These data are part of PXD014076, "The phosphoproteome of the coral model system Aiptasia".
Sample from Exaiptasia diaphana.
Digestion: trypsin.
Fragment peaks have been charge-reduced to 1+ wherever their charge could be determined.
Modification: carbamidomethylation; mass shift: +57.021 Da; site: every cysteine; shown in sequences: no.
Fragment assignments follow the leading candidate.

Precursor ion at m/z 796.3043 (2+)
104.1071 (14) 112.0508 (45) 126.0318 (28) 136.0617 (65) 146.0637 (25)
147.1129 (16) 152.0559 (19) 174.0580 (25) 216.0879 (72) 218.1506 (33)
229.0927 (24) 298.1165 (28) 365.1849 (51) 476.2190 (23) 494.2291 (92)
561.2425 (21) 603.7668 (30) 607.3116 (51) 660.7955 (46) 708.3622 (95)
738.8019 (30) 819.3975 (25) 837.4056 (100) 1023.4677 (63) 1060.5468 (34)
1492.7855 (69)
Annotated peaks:
- 147.1129: y1 +K
- 218.1506: y2 +A
- 365.1849: y3 +M(ox)
- 494.2291: y4 +E
- 607.3116: y5 +I
- 708.3622: y6 +T
- 837.4056: y7 +E
- 1023.4677: y9 +GE
- 174.0580: b1 +(ac)-M
- 476.2190: y4-18
- 819.3975: y7-18
- 603.7668: y11-98^2
- 660.7955: y12-98^2
- 146.0637: a1
- 229.0927: internal-NN
First choice: (ac)-MNNS(ph)GEETIEM(ox)AK
Conf.: 99%
Elemental formula: C59H99N16O29PS2
Error: -0.2 ppm
Explained intensity: 62%
Residues whose order the peaks leave open: N2-S4, G5-E6